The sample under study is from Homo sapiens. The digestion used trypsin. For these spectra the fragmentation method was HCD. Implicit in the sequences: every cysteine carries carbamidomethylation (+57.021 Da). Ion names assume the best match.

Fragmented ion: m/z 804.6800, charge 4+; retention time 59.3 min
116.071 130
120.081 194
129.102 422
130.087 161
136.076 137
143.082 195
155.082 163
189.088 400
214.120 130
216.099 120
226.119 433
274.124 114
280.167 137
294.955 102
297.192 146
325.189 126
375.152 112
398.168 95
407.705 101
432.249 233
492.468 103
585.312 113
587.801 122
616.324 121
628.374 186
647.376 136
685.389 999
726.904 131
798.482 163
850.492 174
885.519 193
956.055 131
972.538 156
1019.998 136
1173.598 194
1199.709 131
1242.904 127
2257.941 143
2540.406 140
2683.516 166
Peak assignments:
y4: 432.249
y6 +PV: 628.374
y7 +G: 685.389
y8 +L: 798.482
y9 +S: 885.519
y10 +S: 972.538
y12 +VK: 1199.709
y20++: 956.055
b2 +ST: 189.088
b4 +GE: 375.152
b11++: 587.801
y1-H2O: 129.102
y1-NH3: 130.087
b8-H2O++: 407.705
internal AAA: 214.120
internal MAA: 274.124
Rank 1: STGETIRSQN[Deamidated]VMAAASIANIVKSSLGPVGLDK [0.35]; or STGETIRSQ[Deamidated]NVMAAASIANIVKSSLGPVGLDK [0.25]; or STGETIRSQNVMAAASIANIVKSSLGPVGLDK with an M+1 precursor [0.20]; or STGETIRSQNVMAAASIAN[Deamidated]IVKSSLGPVGLDK [0.10]
Organism: Homo sapiens; Observed mass: 3214.691 Da